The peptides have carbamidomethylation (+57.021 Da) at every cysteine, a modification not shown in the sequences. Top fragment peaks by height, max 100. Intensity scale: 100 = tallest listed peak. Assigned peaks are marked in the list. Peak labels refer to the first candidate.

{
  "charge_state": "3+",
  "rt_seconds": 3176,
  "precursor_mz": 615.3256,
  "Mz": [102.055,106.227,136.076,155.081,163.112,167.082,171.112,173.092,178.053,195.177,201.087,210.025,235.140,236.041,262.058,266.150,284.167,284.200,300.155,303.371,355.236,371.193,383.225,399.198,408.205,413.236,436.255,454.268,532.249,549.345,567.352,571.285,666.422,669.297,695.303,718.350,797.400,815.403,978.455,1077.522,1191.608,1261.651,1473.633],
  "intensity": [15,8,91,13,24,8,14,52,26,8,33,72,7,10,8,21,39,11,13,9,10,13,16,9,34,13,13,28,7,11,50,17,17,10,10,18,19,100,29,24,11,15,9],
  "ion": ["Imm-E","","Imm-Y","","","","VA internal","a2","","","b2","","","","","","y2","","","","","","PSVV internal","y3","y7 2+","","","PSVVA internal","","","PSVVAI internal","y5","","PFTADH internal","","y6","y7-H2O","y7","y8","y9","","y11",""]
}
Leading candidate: AEPSVVAIVYPFTADHK, 99%
PTMs: none
Calculated monoisotopic mass: 1842.9516 Da
Explained intensity: 64%
Bonds covered: 9 of 16
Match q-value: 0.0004

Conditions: Protease for the digest: trypsin. The spectra come from Q Exactive, and fragmentation was by HCD.